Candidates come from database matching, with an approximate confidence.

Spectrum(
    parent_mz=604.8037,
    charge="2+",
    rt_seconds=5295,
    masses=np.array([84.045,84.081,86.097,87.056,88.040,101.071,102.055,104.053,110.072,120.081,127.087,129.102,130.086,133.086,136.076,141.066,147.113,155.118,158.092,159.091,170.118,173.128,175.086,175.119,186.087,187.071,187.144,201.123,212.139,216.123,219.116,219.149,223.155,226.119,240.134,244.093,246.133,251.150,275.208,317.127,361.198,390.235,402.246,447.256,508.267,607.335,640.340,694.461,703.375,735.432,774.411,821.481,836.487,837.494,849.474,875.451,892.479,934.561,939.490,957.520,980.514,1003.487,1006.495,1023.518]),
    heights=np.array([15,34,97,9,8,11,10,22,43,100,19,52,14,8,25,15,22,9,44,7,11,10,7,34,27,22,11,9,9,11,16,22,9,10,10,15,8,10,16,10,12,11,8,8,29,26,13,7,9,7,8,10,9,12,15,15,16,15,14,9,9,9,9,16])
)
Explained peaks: 87.06 a1, 104.05 immonium M, 120.08 immonium F, 158.09 a2, 159.09 immonium W, 175.12 y1, 186.09 b2, 317.13 b3, 361.20 y2, 508.27 y3, 607.34 y4, 875.45 y6-NH3, 892.48 y6, 1006.50 y7-NH3, 1023.52 y7
Peptide call: NAMNK(carb)VFWR
Probability correct: 0.55

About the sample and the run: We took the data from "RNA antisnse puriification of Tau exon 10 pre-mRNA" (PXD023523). Taxon: Homo sapiens. Recorded for this sample: strain: SH-SY5Y; material: cells; genotype: stably expressing Tau minigene; treatment: GAPDH mRNA probe pull-down (control); extract: RNA antisense purification after UV crosslinking. Proteins were proteolysed with trypsin. Instrument: Q Exactive HF (fragmentation by HCD).